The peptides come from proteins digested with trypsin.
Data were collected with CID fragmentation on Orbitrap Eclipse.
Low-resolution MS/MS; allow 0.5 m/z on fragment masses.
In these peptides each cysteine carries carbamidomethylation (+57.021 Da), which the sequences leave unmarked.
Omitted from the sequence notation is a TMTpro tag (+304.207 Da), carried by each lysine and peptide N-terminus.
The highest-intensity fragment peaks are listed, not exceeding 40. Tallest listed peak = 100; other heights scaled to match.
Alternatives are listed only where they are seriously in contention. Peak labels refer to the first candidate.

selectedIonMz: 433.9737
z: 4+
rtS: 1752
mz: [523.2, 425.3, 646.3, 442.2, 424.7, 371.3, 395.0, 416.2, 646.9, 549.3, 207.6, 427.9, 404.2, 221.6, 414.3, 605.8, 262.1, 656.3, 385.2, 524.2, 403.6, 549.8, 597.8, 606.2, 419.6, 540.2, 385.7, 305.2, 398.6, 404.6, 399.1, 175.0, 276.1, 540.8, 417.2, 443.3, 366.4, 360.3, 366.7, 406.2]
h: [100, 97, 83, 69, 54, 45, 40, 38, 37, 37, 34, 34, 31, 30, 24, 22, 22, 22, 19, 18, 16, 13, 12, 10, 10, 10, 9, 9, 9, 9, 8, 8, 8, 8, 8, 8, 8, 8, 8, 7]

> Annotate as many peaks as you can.
* 175.0 = y1 +R
* 276.1 = y2 +T
* 523.2 = y4 +SC
* 262.1 = y4^2
* 597.8 = y10^2
* 399.1 = y10^3
* 646.3 = y11^2 +P
* 442.2 = b1 +H
* 221.6 = b1^2
* 406.2 = b4^2 +PDR
* 549.3 = b7^2 +ETG
* 366.7 = b7^3
* 605.8 = b8^2 +I
* 414.3 = a1
* 540.2 = y9^2 or b7-H2O^2
* 443.3 = b1 M+1
* 524.2 = y4 M+1

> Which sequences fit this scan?
HPDRETGISCTR 0.99

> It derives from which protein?
Rhomboid family serine protease (KY5_4090, A0A291QC11), residues 23 to 34.

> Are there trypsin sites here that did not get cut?
Cleavage was missed after R4, for a total of 1.

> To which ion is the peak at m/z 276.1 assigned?
The signal at m/z 276.1 corresponds to y2, namely the last 2 residues (TR), charge 1+.